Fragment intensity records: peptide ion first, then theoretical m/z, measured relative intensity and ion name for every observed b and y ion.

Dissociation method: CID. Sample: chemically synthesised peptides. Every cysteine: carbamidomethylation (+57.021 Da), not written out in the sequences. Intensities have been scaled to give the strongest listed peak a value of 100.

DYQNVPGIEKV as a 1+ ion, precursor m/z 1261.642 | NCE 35
375.2238:1 = y3, 407.1561:1 = b3, 488.3079:1 = y4, 521.1990:3 = b4, 545.3293:1 = y5, 620.2675:12 = b5, 642.3821:100 = y6, 717.3203:1 = b6,
741.4505:7 = y7, 774.3417:1 = b7, 855.4935:6 = y8, 887.4258:11 = b8, 983.5520:2 = y9, 1016.4683:9 = b9, 1144.5634:2 = b10, 1146.6154:29 = y10

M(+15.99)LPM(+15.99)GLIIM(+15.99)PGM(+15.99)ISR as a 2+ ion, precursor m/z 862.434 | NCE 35
261.1267:1 = b2, 262.1510:1 = y2, 358.1795:1 = b3, 375.2350:3 = y3, 412.1937:1 = y7++, 505.2149:1 = b4, 522.2704:1 = y4, 562.2364:10 = b5,
579.2919:1 = y5, 581.8198:1 = y10++, 610.3305:1 = y11++, 675.3204:23 = b6, 676.3447:71 = y6, 683.8482:1 = y12++, 732.3746:100 = y13++, 788.4045:32 = b7,
823.3801:48 = y7, 901.4886:26 = b8, 936.4641:49 = y8, 1048.5239:42 = b9, 1049.5482:58 = y9, 1145.5768:1 = b10, 1162.6323:25 = y10, 1202.5981:1 = b11,
1219.6537:5 = y11, 1349.6335:4 = b12, 1462.7177:5 = b13, 1463.7419:8 = y13, 1549.7496:3 = b14, 1576.8259:1 = y14

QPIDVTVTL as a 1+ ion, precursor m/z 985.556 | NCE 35
339.2027:4 = b3, 433.2657:3 = y4, 454.2296:5 = b4, 532.3341:1 = y5, 553.2980:26 = b5, 647.3610:4 = y6, 654.3457:21 = b6, 753.4141:100 = b7,
760.4451:2 = y7, 854.4618:63 = b8, 857.4979:2 = y8

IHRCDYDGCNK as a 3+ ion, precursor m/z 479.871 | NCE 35
147.1128:2 = y1, 204.1293:2 = b3++, 211.0968:1 = y3++, 239.6076:3 = y4++, 251.1503:14 = b2, 261.1557:5 = y2, 284.1447:2 = b4++, 297.1210:18 = y5++,
341.6581:42 = b5++, 378.6527:3 = y6++, 407.2514:5 = b3, 423.1898:100 = b6++, 436.1662:11 = y7++, 478.2079:1 = y4, 509.2140:3 = b8++, 567.2820:17 = b4,
589.2293:9 = b9++, 593.2348:21 = y5, 594.2321:71 = y9++, 646.2508:17 = b10++, 662.7615:64 = y10++, 682.3090:3 = b5, 756.2981:18 = y6, 845.3723:1 = b6,
871.3251:1 = y7, 960.3992:1 = b7, 1017.4207:1 = b8, 1031.3557:1 = y8

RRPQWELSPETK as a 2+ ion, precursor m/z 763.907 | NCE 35
248.1605:5 = y2, 313.2095:5 = b2, 377.2031:1 = y3, 402.2109:1 = y7++, 410.2623:1 = b3, 427.2250:6 = b6++, 474.2558:14 = y4, 483.7670:2 = b7++,
495.2505:1 = y8++, 527.2831:9 = b8++, 538.3209:2 = b4, 559.2798:1 = y9++, 561.2878:8 = y5, 575.8094:3 = b9++, 607.8062:1 = y10++, 640.3307:100 = b10++,
674.3719:15 = y6, 685.8568:6 = y11++, 724.4001:8 = b5, 803.4146:3 = y7, 853.4427:9 = b6, 966.5268:5 = b7, 989.4938:4 = y8, 1053.5588:3 = b8,
1117.5524:1 = y9, 1150.6116:1 = b9, 1214.6052:16 = y10, 1279.6542:2 = b10, 1370.7063:2 = y11, 1380.7019:1 = b11

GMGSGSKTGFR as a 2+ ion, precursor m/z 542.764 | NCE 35
175.1190:11 = y1, 189.0692:5 = b2, 246.0907:2 = b3, 303.1392:1 = b7++, 304.6794:1 = y5++, 322.1874:3 = y2, 333.1227:3 = b4, 348.1954:3 = y6++,
376.7061:7 = y7++, 379.2088:16 = y3, 382.1738:2 = b9++, 390.1442:2 = b5, 420.2221:25 = y8++, 448.7329:100 = y9++, 455.7080:4 = b10++, 477.1762:3 = b6,
480.2565:39 = y4, 514.2531:13 = y10++, 605.2712:5 = b7, 608.3515:19 = y5, 695.3835:15 = y6, 706.3188:7 = b8, 752.4050:28 = y7, 763.3403:2 = b9,
839.4370:7 = y8, 896.4584:30 = y9, 910.4088:7 = b10

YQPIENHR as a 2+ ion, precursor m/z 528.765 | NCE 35
175.1190:5 = y1, 292.1292:37 = b2, 312.1779:2 = y2, 383.2037:33 = y6++, 426.2208:3 = y3, 447.2330:4 = y7++, 502.2660:13 = b4, 631.3086:3 = b5,
668.3475:9 = y5, 745.3515:3 = b6, 765.4002:100 = y6, 882.4105:3 = b7, 893.4588:1 = y7

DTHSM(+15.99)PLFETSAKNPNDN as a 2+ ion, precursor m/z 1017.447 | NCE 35
354.1408:3 = b3, 362.1306:1 = y3, 441.1729:8 = b4, 459.1834:21 = y4, 545.2440:1 = y10++, 573.2263:11 = y5, 588.2083:13 = b5, 588.2555:13 = b10++,
667.2901:1 = b12++, 675.3203:1 = y12++, 685.2610:3 = b6, 701.3213:8 = y6, 723.8466:1 = y13++, 731.3376:2 = b13++, 772.3584:6 = y7, 788.3590:6 = b14++,
797.3643:1 = y14++, 798.3451:7 = b7, 836.8854:2 = b15++, 840.8803:2 = y15++, 859.3904:8 = y8, 893.9069:15 = b16++, 909.4098:19 = y16++, 945.4135:13 = b8,
951.4203:100 = b17++, 959.9336:69 = y17++, 960.4381:69 = y9, 1074.4561:10 = b9, 1089.4807:8 = y10, 1175.5038:5 = b10, 1236.5491:8 = y11, 1262.5358:3 = b11,
1333.5729:8 = b12, 1349.6332:1 = y12, 1446.6859:23 = y13, 1461.6678:16 = b13, 1575.7108:8 = b14, 1593.7213:2 = y14, 1672.7635:1 = b15, 1680.7534:4 = y15,
1786.8065:1 = b16

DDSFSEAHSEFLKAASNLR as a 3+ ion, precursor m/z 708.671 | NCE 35
231.0612:3 = b2, 245.1426:1 = y4++, 288.2030:2 = y2, 316.1797:1 = y6++, 318.0932:5 = b3, 380.2272:6 = y7++, 402.2459:3 = y3, 436.7693:3 = y8++,
445.1698:1 = b8++, 465.1616:1 = b4, 489.2780:9 = y4, 510.3035:11 = y9++, 552.1936:3 = b5, 553.2071:1 = b10++, 560.3151:17 = y5, 574.8248:3 = y10++,
618.3408:22 = y11++, 626.7413:15 = b11++, 631.3522:40 = y6, 683.2833:4 = b12++, 686.8702:45 = y12++, 722.3888:19 = y13++, 747.3308:4 = b13++, 752.2733:4 = b7,
759.4471:15 = y7, 782.8494:10 = b14++, 786.9101:30 = y14++, 818.3679:3 = b15++, 830.4261:100 = y15++, 861.8839:4 = b16++, 872.5312:6 = y8, 889.3323:7 = b8,
903.9603:30 = y16++, 918.9054:2 = b17++, 947.4763:22 = y17++, 975.4474:3 = b18++, 976.3643:2 = b9, 1019.5997:3 = y9, 1105.4069:5 = b10, 1148.6422:2 = y10,
1235.6743:3 = y11, 1252.4753:5 = b11, 1365.5593:9 = b12, 1372.7332:1 = y12, 1443.7703:1 = y13, 1493.6543:1 = b13, 1659.8448:1 = y15, 1722.7606:1 = b16,
1949.8876:1 = b18

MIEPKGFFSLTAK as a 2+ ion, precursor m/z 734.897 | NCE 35
218.1499:1 = y2, 245.1318:9 = b2, 319.1976:4 = y3, 333.6947:1 = y6++, 374.1744:10 = b3, 402.2097:1 = b7++, 407.2289:1 = y7++, 432.2816:2 = y4,
471.2272:1 = b4, 499.7871:12 = y9++, 519.2599:5 = b9++, 519.3137:5 = y5, 548.3135:72 = y10++, 575.8019:1 = b10++, 599.3221:7 = b5, 612.8348:6 = y11++,
626.3257:2 = b11++, 656.3436:2 = b6, 661.8443:2 = b12++, 666.3821:9 = y6, 669.3768:8 = y12++, 803.4120:2 = b7, 813.4505:6 = y7, 870.4720:42 = y8,
950.4804:7 = b8, 998.5670:6 = y9, 1037.5125:2 = b9, 1095.6198:100 = y10, 1150.5966:3 = b10, 1224.6624:13 = y11, 1251.6442:4 = b11, 1322.6813:5 = b12,
1337.7463:1 = y12

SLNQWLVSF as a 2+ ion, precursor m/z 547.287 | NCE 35
166.0863:27 = y1, 253.1183:43 = y2, 352.1867:62 = y3, 443.2249:6 = b4, 465.2708:100 = y4, 629.3042:39 = b5, 651.3501:34 = y5, 742.3882:69 = b6,
841.4567:65 = b7, 928.4887:36 = b8

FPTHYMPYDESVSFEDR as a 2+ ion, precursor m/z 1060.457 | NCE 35
346.1761:1 = b3, 419.1885:1 = y3, 483.2350:4 = b4, 519.2311:1 = b8++, 542.2331:1 = y9++, 566.2569:2 = y4, 641.2659:1 = b10++, 646.2984:13 = b5,
653.2889:8 = y5, 672.2911:2 = y11++, 684.7819:1 = b11++, 734.3161:1 = b12++, 737.8114:1 = y12++, 752.3574:2 = y6, 777.3389:33 = b6, 819.3430:1 = y13++,
839.3893:8 = y7, 851.3663:1 = b14++, 874.3916:1 = b7, 915.8876:1 = b15++, 938.3964:16 = y15++, 968.4319:29 = y8, 986.9227:10 = y16++, 1037.4550:3 = b8,
1083.4589:4 = y9, 1152.4819:17 = b9, 1246.5222:3 = y10, 1281.5245:5 = b10, 1343.5750:100 = y11, 1368.5565:1 = b11, 1467.6249:5 = b12, 1474.6155:54 = y12,
1554.6570:2 = b13, 1637.6788:26 = y13, 1701.7253:2 = b14, 1774.7377:4 = y14, 1830.7679:3 = b15, 1875.7854:4 = y15, 1945.7949:6 = b16, 1972.8381:1 = y16

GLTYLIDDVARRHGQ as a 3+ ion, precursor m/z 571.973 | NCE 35
171.0820:1 = y3++, 171.1128:1 = b2, 204.0979:1 = y2, 249.1326:1 = y4++, 272.1605:5 = b3, 327.1831:1 = y5++, 341.1568:1 = y3, 362.7017:1 = y6++,
412.2359:9 = y7++, 435.2238:1 = b4, 469.7494:19 = y8++, 497.2579:1 = y4, 527.2629:9 = y9++, 548.3079:6 = b5, 583.8049:34 = y10++, 609.3299:1 = b11++,
640.3469:50 = y11++, 653.3590:1 = y5, 661.3920:2 = b6, 687.3804:1 = b12++, 721.8786:88 = y12++, 724.3961:1 = y6, 755.9099:2 = b13++, 772.4024:100 = y13++,
776.4189:3 = b7, 784.4206:2 = b14++, 823.4645:1 = y7, 891.4458:1 = b8, 938.4915:1 = y8, 990.5142:1 = b9, 1061.5514:1 = b10